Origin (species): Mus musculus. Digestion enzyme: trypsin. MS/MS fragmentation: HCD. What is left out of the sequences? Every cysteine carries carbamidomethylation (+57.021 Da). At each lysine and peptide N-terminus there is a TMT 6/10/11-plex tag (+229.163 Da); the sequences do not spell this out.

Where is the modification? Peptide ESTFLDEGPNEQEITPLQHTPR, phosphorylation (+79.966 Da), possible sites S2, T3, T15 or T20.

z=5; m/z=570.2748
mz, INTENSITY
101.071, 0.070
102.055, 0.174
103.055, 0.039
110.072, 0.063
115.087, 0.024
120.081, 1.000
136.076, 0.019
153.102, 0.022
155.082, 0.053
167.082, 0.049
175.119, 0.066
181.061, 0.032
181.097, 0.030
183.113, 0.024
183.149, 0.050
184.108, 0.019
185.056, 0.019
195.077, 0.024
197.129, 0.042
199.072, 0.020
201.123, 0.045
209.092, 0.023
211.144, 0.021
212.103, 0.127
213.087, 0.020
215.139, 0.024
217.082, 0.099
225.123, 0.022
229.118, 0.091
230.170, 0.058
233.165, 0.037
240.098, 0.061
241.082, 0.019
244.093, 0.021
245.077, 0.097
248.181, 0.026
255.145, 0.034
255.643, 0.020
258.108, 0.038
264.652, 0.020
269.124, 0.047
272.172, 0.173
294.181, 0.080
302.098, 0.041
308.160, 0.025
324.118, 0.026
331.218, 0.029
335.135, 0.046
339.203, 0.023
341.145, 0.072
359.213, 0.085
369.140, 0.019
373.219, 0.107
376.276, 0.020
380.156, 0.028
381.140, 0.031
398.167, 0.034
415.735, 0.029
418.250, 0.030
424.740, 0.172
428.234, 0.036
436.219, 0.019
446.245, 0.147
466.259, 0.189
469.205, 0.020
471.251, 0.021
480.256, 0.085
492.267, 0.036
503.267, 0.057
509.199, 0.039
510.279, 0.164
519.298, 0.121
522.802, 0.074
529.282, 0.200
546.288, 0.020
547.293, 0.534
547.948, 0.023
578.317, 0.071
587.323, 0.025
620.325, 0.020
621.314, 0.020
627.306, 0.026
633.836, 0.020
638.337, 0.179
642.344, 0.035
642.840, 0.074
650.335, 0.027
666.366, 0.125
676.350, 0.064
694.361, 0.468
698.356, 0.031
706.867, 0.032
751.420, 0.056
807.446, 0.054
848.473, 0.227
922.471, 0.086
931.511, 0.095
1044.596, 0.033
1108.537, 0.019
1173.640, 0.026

It sits on T15: ESTFLDEGPNEQEIT(ph)PLQHTPR. The evidence from y7(2+) at 424.740, y5 at 638.337 and y7 at 848.473 fits T15 and not T20. Placement on T15 fits b3 at 547.293, b4 at 694.361 and b6 at 922.471; placement on T3 does not. b2 at 446.245, b3 at 547.293 and b4 at 694.361 will fit T15 but will not fit S2.

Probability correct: 99%
Ion assignments: 101.071 is immonium Q, 102.055 is immonium E, 110.072 is immonium H, 120.081 is immonium F, 155.082 is int(GP), 175.119 is y1, 183.149 is int(PL-CO), 184.108 is int(PN-CO), 201.123 is int(LD-CO), 211.144 is int(PL), 212.103 is int(PN), 217.082 is int(DE-CO), 229.118 is int(LD), 230.170 is intact tag, 240.098 is int(EQ-H2O), 244.093 is int(NE), 245.077 is int(DE), 255.145 is y2-NH3, 255.643 is y4(2+), 258.108 is int(EQ), 269.124 is int(GPN), 272.172 is y2, 302.098 is int(DEG), 331.218 is a1, 339.203 is int(PLQ), 341.145 is int(PNE), 359.213 is b1, 373.219 is y3, 398.167 is int(EGPN), 415.735 is y7-H2O(2+), 418.250 is a2, 424.740 is y7(2+), 428.234 is b2-H2O, 446.245 is b2, 466.259 is y8-H3PO4(2+), 469.205 is int(PNEQ), 480.256 is int(LQHT), 492.267 is y4-H2O, 510.279 is y4, 519.298 is a3, 522.802 is y9-H3PO4(2+), 529.282 is b3-H2O, 547.293 is b3, 587.323 is y10-H3PO4(2+), 620.325 is y5-H2O, 621.314 is y5-NH3, 627.306 is y10-H2O(2+), 638.337 is y5, 666.366 is a4, 676.350 is b4-H2O, 694.361 is b4, 751.420 is y6, 807.446 is b5, 848.473 is y7, 922.471 is b6, 931.511 is y8-H3PO4, 1044.596 is y9-H3PO4, 1108.537 is b8, 1173.640 is y10-H3PO4